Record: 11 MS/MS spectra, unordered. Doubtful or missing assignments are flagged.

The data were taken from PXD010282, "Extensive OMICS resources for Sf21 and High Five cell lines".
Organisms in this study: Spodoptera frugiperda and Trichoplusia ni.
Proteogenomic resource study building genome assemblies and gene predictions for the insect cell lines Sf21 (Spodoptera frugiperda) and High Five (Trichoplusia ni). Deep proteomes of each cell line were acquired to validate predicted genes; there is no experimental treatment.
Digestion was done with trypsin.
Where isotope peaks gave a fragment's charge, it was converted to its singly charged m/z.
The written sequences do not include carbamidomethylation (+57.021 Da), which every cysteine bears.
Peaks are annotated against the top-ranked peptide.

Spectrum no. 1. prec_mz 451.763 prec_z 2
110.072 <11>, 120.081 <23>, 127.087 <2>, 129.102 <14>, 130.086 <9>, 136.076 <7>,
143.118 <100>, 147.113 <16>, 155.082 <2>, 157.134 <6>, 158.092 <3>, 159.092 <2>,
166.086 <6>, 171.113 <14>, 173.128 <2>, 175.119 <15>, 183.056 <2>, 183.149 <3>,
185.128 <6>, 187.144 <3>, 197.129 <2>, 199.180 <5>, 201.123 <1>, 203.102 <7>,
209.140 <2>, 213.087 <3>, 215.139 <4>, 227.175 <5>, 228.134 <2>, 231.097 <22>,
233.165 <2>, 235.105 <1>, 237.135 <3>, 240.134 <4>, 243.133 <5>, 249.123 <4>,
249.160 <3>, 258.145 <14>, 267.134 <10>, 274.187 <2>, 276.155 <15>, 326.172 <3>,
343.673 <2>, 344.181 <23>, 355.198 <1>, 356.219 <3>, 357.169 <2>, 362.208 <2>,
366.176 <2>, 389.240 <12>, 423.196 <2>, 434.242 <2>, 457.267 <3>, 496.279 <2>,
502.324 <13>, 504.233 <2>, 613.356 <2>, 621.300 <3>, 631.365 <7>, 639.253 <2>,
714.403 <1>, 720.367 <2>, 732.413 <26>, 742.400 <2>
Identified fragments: y1-H2O 129.102 | y1-NH3 130.086 | a2 143.118 | y1 147.113 | b2 171.113 | internal-IT-CO 187.144 | internal-IT-H2O 197.129 | internal-LL-CO 199.180 | internal-TE-CO 203.102 | internal-TE-H2O 213.087 | internal-IT 215.139 | internal-LL 227.175 | internal-TE 231.097 | internal-EL 243.133 | y2-H2O 258.145 | y2 276.155 | internal-ITE-H2O 326.172 | internal-ITE 344.181 | internal-ELL 356.219 | y3 389.240 | internal-ITEL 457.267 | b5-H2O 496.279 | y4 502.324 | y5-H2O 613.356 | y5 631.365 | y6-H2O 714.403 | y6 732.413
Peptide matches:
1) GITELLEK	highly likely
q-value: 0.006
Order not fixed by the main ion series: G1-I2

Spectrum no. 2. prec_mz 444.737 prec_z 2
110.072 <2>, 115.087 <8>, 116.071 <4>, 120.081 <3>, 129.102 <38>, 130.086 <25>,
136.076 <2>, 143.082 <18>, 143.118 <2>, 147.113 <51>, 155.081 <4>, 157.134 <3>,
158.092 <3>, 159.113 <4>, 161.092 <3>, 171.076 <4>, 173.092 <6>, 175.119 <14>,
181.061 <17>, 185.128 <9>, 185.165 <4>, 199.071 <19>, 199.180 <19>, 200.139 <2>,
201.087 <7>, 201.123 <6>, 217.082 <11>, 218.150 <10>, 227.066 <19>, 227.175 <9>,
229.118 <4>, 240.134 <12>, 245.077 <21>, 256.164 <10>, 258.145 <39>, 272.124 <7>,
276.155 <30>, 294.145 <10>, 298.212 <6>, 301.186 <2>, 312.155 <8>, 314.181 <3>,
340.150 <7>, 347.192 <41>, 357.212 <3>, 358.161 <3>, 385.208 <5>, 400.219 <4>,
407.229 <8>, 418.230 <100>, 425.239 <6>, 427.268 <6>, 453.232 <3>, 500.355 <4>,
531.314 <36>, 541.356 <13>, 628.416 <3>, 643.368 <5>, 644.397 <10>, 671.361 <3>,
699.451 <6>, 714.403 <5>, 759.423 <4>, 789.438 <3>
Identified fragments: internal-AA-CO 115.087 | y1-H2O 129.102 | y1-NH3 130.086 | internal-AA 143.082 | y1 147.113 | internal-IA-CO 157.134 | internal-AE-CO 173.092 | internal-IA 185.128 | internal-LI-CO 199.180 | internal-AE 201.087 | internal-DL-CO 201.123 | a2 217.082 | b2-H2O 227.066 | internal-LI 227.175 | internal-DL 229.118 | b2 245.077 | internal-IAA 256.164 | y2-H2O 258.145 | internal-AAE 272.124 | y2 276.155 | internal-LIA 298.212 | b3-H2O 340.150 | y3 347.192 | b3 358.161 | internal-IAAE 385.208 | y4-H2O 400.219 | y4 418.230 | b4-H2O 453.232 | y5 531.314 | y6 644.397 | y7 759.423
Peptide matches:
1) EDLIAAEK	almost certain
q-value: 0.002
Order not fixed by the main ion series: none

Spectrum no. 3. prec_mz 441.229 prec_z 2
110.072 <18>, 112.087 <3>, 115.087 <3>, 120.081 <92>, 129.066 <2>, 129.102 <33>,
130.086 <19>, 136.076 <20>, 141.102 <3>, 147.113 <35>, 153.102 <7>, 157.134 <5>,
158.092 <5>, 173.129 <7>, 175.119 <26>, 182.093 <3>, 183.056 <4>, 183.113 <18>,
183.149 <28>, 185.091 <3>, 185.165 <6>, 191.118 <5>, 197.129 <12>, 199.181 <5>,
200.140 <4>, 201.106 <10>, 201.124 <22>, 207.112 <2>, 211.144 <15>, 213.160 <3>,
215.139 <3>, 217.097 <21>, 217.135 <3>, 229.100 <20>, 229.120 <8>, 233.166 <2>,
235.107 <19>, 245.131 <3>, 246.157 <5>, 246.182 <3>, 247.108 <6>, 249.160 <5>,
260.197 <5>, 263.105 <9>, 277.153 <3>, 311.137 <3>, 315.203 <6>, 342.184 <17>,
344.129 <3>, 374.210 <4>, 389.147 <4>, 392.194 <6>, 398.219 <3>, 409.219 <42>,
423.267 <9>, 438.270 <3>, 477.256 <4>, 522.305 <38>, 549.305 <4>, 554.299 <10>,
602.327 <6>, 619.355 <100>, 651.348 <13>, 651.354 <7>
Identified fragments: Imm-R-NH3 112.087 | Imm-F 120.081 | Imm-Y 136.076 | y1-NH3 158.092 | y1 175.119 | internal-PL-CO 183.149 | internal-PL 211.144 | a2 235.107 | y2 246.157 | internal-LY-CO 249.160 | b2 263.105 | internal-LY 277.153 | internal-PLY 374.210 | y3-NH3 392.194 | y3 409.219 | y4 522.305 | y5-NH3 602.327 | y5 619.355
Peptide matches:
1) FDPLYAR	more likely than not
2) FDPIYAR	less likely
Mass alone cannot separate the I and L versions.

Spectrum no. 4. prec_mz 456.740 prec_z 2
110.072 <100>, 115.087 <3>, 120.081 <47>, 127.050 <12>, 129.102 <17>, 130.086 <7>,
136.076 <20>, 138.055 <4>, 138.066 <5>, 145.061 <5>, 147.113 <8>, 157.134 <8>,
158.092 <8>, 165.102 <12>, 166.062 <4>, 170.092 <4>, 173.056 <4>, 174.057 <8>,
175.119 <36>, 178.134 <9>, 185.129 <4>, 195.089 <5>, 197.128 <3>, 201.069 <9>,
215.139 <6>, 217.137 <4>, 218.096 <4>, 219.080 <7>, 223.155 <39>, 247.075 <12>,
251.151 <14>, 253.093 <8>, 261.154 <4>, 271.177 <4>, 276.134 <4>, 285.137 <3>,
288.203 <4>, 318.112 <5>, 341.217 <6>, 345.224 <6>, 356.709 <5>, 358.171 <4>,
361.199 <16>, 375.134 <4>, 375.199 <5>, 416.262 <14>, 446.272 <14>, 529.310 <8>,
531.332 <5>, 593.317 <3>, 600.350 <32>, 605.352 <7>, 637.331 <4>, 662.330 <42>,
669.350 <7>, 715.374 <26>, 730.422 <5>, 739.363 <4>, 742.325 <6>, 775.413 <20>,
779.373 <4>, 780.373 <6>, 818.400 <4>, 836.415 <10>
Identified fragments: Imm-H 110.072 | y1-NH3 158.092 | y1 175.119 | a2 223.155 | b2 251.151 | y2-NH3 271.177 | y2 288.203 | internal-MDQ 375.134 | y3 416.262 | y5 662.330 | y6 775.413
Peptide matches:
1) HIMDQIR	more likely than not

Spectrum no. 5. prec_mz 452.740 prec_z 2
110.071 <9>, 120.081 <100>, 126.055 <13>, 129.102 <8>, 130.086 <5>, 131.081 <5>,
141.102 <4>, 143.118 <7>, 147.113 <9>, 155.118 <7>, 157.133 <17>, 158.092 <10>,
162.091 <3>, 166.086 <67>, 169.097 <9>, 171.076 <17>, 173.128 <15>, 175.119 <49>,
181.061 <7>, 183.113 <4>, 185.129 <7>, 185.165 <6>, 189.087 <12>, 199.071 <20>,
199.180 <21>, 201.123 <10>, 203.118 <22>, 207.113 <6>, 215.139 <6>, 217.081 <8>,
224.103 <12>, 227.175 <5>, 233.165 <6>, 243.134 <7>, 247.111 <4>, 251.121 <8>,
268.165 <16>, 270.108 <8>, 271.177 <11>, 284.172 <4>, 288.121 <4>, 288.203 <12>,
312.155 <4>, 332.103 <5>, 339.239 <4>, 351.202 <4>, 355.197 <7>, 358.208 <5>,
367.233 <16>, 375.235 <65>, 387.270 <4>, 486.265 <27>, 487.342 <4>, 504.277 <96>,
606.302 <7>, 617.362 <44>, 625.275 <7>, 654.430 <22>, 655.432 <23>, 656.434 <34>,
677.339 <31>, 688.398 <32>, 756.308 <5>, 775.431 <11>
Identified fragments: y1-NH3 158.092 | y1 175.119 | a2 189.087 | b2-H2O 199.071 | b2 217.081 | b3-H2O 270.108 | y2-NH3 271.177 | b3 288.121 | y2 288.203 | y3-NH3 358.208 | y3 375.235 | y4-H2O 486.265 | y4 504.277 | y5 617.362 | y6 688.398 | y7 775.431
Peptide matches:
1) ESALESIR	almost certain
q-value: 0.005
Order not fixed by the main ion series: none

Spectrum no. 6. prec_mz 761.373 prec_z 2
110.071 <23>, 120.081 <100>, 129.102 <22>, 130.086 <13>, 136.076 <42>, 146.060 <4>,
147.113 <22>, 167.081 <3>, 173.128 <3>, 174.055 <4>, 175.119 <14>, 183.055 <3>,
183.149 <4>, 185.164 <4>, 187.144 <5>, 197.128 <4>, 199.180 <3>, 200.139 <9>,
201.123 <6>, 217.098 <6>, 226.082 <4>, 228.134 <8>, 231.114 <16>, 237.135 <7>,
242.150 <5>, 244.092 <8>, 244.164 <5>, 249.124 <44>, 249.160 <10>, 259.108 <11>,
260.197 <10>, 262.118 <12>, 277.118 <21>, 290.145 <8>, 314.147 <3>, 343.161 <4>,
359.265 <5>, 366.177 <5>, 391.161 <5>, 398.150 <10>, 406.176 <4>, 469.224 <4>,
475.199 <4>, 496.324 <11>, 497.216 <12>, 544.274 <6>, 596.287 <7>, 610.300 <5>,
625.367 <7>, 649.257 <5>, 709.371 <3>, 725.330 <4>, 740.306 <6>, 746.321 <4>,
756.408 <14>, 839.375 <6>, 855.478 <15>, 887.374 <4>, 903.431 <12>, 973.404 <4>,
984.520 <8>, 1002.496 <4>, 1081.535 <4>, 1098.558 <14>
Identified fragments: Imm-H 110.071 | Imm-F 120.081 | y1-H2O 129.102 | y1-NH3 130.086 | y1 147.113 | internal-NE-H2O 226.082 | internal-VM 231.114 | internal-HV 237.135 | internal-NE 244.092 | a2 249.124 | b2-H2O 259.108 | y2 260.197 | internal-FN 262.118 | b2 277.118 | internal-NEV 343.161 | y3 359.265 | internal-EHV 366.177 | internal-FNE 391.161 | internal-MEH 398.150 | b3-H2O 406.176 | y4 496.324 | internal-VMEH 497.216 | y5 625.367 | b5-H2O 649.257 | y6 756.408 | y7 855.478 | y8 984.520 | y9-NH3 1081.535 | y9 1098.558
Peptide matches:
1) EFFNEVMEHVLK	almost certain
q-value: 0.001
Order not fixed by the main ion series: E1-F2

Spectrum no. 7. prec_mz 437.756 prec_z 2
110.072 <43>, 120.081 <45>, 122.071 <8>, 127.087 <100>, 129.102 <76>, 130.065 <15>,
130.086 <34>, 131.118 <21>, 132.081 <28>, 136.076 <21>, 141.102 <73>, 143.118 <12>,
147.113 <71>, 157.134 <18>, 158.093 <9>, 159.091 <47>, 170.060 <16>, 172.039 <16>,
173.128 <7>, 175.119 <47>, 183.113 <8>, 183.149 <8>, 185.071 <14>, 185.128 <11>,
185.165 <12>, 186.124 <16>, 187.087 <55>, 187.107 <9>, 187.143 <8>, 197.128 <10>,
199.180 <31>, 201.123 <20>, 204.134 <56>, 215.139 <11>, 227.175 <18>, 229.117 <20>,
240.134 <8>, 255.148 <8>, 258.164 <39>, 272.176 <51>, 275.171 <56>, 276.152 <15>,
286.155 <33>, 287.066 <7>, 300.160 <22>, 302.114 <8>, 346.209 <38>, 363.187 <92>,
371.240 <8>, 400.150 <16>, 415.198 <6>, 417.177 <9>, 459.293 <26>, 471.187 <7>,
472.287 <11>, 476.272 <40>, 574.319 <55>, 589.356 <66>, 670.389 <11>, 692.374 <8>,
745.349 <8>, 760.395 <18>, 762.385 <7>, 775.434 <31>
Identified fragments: y1-H2O 129.102 | y1-NH3 130.086 | y1 147.113 | Imm-W 159.091 | y2 276.152 | b2 286.155 | y3 363.187 | a3 371.240 | y4 476.272 | y5 589.356 | y6 775.434
Peptide matches:
1) VWLISEK	almost certain
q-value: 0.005
Order not fixed by the main ion series: none

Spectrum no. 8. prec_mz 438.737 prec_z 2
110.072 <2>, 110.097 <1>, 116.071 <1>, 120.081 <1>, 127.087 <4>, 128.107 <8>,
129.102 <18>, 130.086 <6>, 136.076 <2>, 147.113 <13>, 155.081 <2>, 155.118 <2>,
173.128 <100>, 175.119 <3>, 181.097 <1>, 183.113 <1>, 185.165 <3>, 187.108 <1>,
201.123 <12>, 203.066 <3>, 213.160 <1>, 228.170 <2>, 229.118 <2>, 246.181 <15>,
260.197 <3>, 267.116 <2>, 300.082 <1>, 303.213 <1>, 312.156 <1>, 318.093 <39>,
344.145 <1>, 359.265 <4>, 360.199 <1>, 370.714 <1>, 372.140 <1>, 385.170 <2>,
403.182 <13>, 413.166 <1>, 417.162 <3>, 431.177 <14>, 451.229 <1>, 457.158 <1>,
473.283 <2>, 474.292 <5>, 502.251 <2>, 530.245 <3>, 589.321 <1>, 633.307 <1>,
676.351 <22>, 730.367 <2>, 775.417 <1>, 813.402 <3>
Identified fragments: y1-H2O 129.102 | y1-NH3 130.086 | y1 147.113 | a2 173.128 | b2-H2O 183.113 | internal-IV-CO 185.165 | internal-VS 187.108 | b2 201.123 | internal-SD 203.066 | internal-IV 213.160 | y2-H2O 228.170 | internal-DI 229.118 | y2 246.181 | internal-SDD-H2O 300.082 | internal-SDD 318.093 | internal-DDI 344.145 | y3 359.265 | b4-H2O 385.170 | b4 403.182 | internal-VSDD 417.162 | internal-SDDI 431.177 | y4 474.292 | y5 589.321 | y6 676.351 | b7 730.367 | y7 775.417
Peptide matches:
1) TVSDDIVK	almost certain
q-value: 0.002
Order not fixed by the main ion series: none

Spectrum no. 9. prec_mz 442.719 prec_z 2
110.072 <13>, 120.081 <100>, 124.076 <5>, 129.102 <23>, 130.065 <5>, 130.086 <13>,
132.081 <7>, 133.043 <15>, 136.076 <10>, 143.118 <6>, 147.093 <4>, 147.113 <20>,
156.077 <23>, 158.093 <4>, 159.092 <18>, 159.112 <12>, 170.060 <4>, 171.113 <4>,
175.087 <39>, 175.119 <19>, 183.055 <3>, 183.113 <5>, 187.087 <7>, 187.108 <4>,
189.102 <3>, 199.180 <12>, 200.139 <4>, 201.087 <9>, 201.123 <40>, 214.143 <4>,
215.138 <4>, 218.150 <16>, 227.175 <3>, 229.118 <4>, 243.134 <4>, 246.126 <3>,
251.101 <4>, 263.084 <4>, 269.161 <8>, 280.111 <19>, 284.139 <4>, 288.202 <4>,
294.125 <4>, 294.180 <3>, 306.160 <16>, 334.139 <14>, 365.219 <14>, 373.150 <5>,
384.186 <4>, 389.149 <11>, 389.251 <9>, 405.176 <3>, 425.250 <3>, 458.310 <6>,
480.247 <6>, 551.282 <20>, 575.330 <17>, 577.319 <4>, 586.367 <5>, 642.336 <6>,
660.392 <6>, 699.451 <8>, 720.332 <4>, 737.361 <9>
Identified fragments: Imm-F 120.081 | y1-H2O 129.102 | y1-NH3 130.086 | y1 147.113 | Imm-W 159.092 | y2-H2O 200.139 | y2-NH3 201.123 | y2 218.150 | a2 306.160 | internal-ADF 334.139 | y3 365.219 | internal-WAD 373.150 | internal-ADFA 405.176 | y4 480.247 | y5 551.282 | y6-NH3 720.332 | y6 737.361
Peptide matches:
1) FWADFAK	highly likely
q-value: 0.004
Order not fixed by the main ion series: none

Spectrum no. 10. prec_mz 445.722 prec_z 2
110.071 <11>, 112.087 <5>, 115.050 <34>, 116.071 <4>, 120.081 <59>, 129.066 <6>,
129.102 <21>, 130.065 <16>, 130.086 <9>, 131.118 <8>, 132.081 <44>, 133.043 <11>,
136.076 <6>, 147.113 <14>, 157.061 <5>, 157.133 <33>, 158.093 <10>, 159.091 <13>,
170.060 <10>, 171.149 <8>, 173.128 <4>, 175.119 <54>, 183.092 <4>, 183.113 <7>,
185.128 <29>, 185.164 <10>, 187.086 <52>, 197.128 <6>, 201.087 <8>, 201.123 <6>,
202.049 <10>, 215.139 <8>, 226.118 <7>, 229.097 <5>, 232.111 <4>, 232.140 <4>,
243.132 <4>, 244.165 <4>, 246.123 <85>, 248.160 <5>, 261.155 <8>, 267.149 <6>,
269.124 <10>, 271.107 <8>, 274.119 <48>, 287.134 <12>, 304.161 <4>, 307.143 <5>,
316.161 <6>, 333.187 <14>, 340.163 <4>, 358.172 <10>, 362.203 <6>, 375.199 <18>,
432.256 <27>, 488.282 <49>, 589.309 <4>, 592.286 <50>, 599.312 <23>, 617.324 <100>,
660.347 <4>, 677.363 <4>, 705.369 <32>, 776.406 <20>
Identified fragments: Imm-R-NH3 112.087 | y1-NH3 158.093 | Imm-W 159.091 | y1 175.119 | a2 246.123 | b2 274.119 | y2-NH3 287.134 | y2 304.161 | y3-NH3 358.172 | y3 375.199 | y4 488.282 | y5-H2O 599.312 | y5 617.324
Peptide matches:
1) SWELAER	highly likely
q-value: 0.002
Order not fixed by the main ion series: S1-W2

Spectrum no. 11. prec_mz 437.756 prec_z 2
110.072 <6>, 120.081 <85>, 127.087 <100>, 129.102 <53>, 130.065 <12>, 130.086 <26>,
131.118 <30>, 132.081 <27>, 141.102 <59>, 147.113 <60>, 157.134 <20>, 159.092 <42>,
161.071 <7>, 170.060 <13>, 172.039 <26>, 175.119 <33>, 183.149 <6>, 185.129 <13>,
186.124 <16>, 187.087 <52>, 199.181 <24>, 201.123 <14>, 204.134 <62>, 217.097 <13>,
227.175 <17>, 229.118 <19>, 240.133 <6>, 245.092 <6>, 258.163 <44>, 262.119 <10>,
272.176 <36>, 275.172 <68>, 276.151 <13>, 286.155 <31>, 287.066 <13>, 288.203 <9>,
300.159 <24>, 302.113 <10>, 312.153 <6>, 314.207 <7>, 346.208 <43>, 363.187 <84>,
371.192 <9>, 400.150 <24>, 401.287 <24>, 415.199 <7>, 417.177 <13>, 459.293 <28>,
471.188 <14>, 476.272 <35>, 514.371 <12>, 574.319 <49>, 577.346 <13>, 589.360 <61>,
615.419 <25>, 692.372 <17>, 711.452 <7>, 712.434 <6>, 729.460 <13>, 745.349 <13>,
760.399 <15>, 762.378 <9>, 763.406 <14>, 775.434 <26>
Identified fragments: y1-H2O 129.102 | y1-NH3 130.086 | y1 147.113 | Imm-W 159.092 | a2 258.163 | b2 286.155 | internal-LIS 314.207 | y3 363.187 | y4 476.272 | y5 589.360 | y6 775.434
Peptide matches:
1) VWLISEK	almost certain
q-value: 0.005
Order not fixed by the main ion series: S5-E6